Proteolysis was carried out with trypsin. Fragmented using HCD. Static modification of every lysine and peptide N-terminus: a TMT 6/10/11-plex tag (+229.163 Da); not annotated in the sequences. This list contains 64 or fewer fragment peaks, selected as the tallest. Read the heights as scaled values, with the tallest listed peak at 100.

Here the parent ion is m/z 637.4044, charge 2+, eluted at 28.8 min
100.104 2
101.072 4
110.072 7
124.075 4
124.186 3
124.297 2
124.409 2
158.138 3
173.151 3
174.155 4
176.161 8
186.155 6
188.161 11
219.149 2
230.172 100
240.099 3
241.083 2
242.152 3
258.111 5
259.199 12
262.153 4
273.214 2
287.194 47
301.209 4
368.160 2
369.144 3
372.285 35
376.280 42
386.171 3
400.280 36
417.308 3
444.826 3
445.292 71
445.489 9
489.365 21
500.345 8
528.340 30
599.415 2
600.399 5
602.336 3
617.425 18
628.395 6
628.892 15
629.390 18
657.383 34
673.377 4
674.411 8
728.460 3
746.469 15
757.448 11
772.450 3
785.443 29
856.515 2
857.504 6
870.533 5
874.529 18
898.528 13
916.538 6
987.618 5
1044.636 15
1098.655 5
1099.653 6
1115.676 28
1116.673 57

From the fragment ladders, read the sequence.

Neutral mass 1272.794 Da (precursor m/z 637.4044, 2+).

y ions in order from the C-terminus, measured from water plus a proton (19.018):
y1 376.280: +357.262 = K(+229.16)
y2 489.365: +113.085 = L/I
y3 617.425: +128.060 = Q
y4 746.469: +129.044 = E
y5 874.529: +128.060 = Q
y6 987.618: +113.089 = L/I
Intact peptide (MH+) less the final y ion: 286.18 = G with the terminal +229.16

Reading the b ions from the N-terminus, with a proton (1.007) as the start:
b1 287.194: +286.187 = G with the terminal +229.16
b2 400.280: +113.086 = L/I
b3 528.340: +128.060 = Q
b4 657.383: +129.043 = E
b5 785.443: +128.060 = Q
b6 898.528: +113.085 = L/I
From the last b ion up to MH+ less water: 357.26 = K(+229.16)

Record: peptide GIQEQLK, matched; mass 1272.781 Da, calculated. Telling L from I takes more than these masses.

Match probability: 99%
Labelled peaks: 101.072 Q immonium, 230.172 intact tag, 240.099 int. QE-H2O, 242.152 int. IQ, 258.111 int. QE, 259.199 a1, 287.194 b1, 368.160 int. QEQ-H2O, 372.285 a2, 376.280 y1, 386.171 int. QEQ, 400.280 b2, 489.365 y2, 500.345 a3, 528.340 b3, 599.415 y3-H2O, 600.399 y3-NH3, 617.425 y3, 628.395 p-H2O 2+, 628.892 p-NH3 2+, 629.390 a4, 657.383 b4, 728.460 y4-H2O, 746.469 y4, 757.448 a5, 785.443 b5, 856.515 y5-H2O, 857.504 y5-NH3, 870.533 a6, 874.529 y5, 898.528 b6, 987.618 y6